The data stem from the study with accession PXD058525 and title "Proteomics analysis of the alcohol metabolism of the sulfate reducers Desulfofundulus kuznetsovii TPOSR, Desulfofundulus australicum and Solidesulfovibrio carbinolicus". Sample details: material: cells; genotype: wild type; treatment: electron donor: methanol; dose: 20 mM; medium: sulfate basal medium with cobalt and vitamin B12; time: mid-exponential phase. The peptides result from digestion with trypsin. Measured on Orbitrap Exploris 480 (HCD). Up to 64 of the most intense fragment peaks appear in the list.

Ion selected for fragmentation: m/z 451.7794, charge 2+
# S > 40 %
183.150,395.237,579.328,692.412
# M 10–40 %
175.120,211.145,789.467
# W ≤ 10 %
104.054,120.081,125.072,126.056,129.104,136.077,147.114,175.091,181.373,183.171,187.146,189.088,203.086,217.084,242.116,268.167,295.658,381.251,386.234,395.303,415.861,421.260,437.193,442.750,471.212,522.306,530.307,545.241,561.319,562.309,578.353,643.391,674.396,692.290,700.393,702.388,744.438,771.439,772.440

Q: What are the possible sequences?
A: LPIGTFVR (99%)

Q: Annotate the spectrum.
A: 120.081 imm. F; 175.120 y1; 183.150 a2; 211.145 b2; 268.167 int(PIG); 381.251 b4; 386.234 y7-H2O++; 395.237 y7++; 421.260 y3; 522.306 y4; 561.319 y5-H2O; 579.328 y5; 674.396 y6-H2O; 692.412 y6; 772.440 y7-NH3; 789.467 y7

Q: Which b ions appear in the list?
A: b2 and b4.

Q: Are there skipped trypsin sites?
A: It has none.